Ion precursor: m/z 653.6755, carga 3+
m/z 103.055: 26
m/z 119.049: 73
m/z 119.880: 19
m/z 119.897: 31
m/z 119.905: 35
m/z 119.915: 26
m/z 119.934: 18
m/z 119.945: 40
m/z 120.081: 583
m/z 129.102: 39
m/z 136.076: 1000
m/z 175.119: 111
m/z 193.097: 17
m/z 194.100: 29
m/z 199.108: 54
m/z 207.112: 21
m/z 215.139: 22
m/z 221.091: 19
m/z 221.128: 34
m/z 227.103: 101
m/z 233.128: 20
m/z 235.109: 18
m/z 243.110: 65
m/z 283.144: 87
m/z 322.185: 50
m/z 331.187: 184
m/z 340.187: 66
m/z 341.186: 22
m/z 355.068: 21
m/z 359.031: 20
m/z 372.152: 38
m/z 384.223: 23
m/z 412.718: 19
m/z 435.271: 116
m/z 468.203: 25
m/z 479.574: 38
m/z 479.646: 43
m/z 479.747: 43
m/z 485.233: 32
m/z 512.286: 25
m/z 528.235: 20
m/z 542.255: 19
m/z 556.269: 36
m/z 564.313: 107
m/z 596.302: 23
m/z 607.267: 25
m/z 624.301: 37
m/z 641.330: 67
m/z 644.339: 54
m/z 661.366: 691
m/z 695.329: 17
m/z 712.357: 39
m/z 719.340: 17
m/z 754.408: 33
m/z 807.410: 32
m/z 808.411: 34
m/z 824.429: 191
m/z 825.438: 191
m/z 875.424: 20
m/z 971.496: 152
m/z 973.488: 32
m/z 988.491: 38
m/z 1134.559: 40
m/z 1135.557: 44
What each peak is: 175.119 y1 | 322.185 y2 | 435.271 y3 | 564.313 y4 | 661.366 y5 | 331.187 y5^2 | 824.429 y6 | 412.718 y6^2 | 971.496 y7 | 1134.559 y8 | 384.223 b4 | 512.286 b5 | 641.330 b6 | 754.408 b7 | 825.438 b8 | 644.339 y5-17 | 807.410 y6-17 | 624.301 b6-17 | 808.411 b8-17 | 199.108 PE-28 internal | 207.112 AY-28 internal | 227.103 PE internal | 235.109 AY internal | 243.110 NQ internal | 340.187 PEL internal | 372.152 NQE internal | 485.233 NQEL internal | 120.081 Imm-F | 136.076 Imm-Y | 1135.557 y8 M+1
Suggested sequence: IGVNQELAYFYPELFR
Match probability: 99%
Chemical formula: C94H135N21O25
Mass error: +5.5 ppm
Matched intensity: 80%
Bond coverage: 12 of 15
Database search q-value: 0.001
Taxon: Bos taurus
Precursor neutral mass: 1958.005 Da
Peptide ends: one end was not made by the enzyme

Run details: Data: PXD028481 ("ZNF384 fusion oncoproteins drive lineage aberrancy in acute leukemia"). Species sampled: Homo sapiens. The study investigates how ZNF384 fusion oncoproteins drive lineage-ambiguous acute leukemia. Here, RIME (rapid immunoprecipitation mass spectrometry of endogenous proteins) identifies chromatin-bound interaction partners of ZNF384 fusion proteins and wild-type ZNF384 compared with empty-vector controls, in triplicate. The proteins were cleaved with trypsin. How were the spectra acquired? On Q Exactive, using HCD.